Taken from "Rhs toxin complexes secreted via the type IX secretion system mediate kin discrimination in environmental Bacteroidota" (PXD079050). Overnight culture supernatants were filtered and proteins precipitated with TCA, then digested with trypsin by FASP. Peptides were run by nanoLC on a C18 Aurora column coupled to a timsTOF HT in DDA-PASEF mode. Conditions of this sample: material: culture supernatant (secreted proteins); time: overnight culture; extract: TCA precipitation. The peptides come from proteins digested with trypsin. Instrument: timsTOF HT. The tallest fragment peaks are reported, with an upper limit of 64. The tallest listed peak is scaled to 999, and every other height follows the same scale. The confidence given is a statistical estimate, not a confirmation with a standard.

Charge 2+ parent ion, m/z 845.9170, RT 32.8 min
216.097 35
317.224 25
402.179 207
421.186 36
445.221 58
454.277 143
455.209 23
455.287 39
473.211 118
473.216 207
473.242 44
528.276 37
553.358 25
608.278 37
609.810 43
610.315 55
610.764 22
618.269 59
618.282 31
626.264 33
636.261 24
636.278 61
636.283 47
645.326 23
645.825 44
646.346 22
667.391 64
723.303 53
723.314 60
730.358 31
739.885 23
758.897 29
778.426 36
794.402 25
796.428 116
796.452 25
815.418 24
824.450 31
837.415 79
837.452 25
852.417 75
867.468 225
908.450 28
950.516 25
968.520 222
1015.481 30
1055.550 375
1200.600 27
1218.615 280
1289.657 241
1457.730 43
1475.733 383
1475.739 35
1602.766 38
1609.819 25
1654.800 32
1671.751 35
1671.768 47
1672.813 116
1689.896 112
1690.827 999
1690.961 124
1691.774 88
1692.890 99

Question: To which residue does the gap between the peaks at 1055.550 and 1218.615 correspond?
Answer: A gap of 163.065 fits tyrosine (Y), residue mass 163.063.

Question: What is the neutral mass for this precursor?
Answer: Subtract 1.00728 from the m/z and multiply the result by 2: 1689.819 Da.

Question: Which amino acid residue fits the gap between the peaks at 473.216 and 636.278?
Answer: The gap equals 163.062 and corresponds to tyrosine (Y), which has a residue mass of 163.063.

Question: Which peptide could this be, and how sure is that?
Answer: {"SQWAYSTAENVHLGK": "very high, 99%"}

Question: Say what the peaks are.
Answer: b2 at 216.097; y3 at 317.224; b3 at 402.179; internal-WAY at 421.186; a4 at 445.221; y4 at 454.277; b4-H2O at 455.209; b4 at 473.216; y10^2+ at 528.276; y11^2+ at 609.810; y11^2+ 13C at 610.315; b5-H2O at 618.269; b5 at 636.278; y12^2+ at 645.326; y6 at 667.391; b6 at 723.314; y7-H2O at 778.426; y7 at 796.428; precursor-NH3^2+ at 837.415; y8 at 867.468; y9-H2O at 950.516; y9 at 968.520; y10 at 1055.550; y11-H2O at 1200.600; y11 at 1218.615; y12 at 1289.657; y13-H2O at 1457.730; y13 at 1475.733; precursor at 1690.827

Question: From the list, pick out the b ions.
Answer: b2, b3, b4, b5 and b6.

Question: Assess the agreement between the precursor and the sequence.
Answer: The m/z calculates to 845.9128, so the error is +4.9 ppm.

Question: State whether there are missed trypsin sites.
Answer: The peptide contains none.